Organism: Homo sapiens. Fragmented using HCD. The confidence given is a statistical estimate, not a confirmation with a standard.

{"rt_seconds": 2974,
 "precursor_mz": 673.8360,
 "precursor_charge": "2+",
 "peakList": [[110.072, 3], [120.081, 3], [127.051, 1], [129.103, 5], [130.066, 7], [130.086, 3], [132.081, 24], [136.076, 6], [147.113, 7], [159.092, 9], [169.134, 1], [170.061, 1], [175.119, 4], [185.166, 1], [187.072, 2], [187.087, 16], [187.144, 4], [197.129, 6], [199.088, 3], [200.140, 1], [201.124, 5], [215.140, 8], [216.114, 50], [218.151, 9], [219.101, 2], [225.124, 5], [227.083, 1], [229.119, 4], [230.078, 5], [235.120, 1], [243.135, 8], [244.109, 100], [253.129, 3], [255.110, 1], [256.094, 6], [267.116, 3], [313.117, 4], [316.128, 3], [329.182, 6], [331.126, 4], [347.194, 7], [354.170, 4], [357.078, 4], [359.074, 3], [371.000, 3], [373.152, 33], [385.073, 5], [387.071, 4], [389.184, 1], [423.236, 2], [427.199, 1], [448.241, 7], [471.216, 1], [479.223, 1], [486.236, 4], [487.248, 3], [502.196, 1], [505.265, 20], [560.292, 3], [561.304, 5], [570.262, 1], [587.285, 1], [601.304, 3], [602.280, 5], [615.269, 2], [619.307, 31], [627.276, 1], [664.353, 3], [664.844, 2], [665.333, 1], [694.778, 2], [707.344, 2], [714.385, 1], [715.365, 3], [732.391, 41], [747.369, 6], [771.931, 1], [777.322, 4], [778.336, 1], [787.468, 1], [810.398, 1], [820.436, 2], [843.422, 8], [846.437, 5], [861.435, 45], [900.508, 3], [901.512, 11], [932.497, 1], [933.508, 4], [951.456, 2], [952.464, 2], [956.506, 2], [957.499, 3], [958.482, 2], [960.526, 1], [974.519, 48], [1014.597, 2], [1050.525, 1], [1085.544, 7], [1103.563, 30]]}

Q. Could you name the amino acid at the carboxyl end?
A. K = lysine.

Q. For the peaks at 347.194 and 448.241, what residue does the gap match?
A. Observed 101.047, residue mass 101.048, matched to threonine (T).

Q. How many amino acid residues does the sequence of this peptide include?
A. It contains 12 residues.

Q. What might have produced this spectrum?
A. GWELELNGTEAK [secure]

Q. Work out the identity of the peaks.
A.
- y1, 147.113
- y2, 218.151
- y3, 347.194
- y4, 448.241
- y5, 505.265
- y6, 619.307
- y7, 732.391
- y8, 861.435
- y9, 974.519
- y10, 1103.563
- b2, 244.109
- b3, 373.152
- b4, 486.236
- y1-18, 129.103
- y1-17, 130.086
- y2-18, 200.140
- y2-17, 201.124
- y3-18, 329.182
- y5-18, 487.248
- y6-17, 602.280
- y7-18, 714.385
- y7-17, 715.365
- y8-18, 843.422
- y9-18, 956.506
- y9-17, 957.499
- y10-18, 1085.544
- a2, 216.114
- int. EL-28, 215.140
- int. EL-18, 225.124
- int. EL, 243.135
- int. WE, 316.128
- W immonium, 159.092

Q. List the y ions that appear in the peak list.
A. y1, y2, y3, y4, y5, y6, y7, y8, y9 and y10.

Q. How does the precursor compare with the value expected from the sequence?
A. That is an error of +4.5 ppm, since the calculated m/z is 673.8330.

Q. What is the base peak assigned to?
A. Ion b2 is the peak at m/z 244.109: the first 2 residues (GW), charge 1+.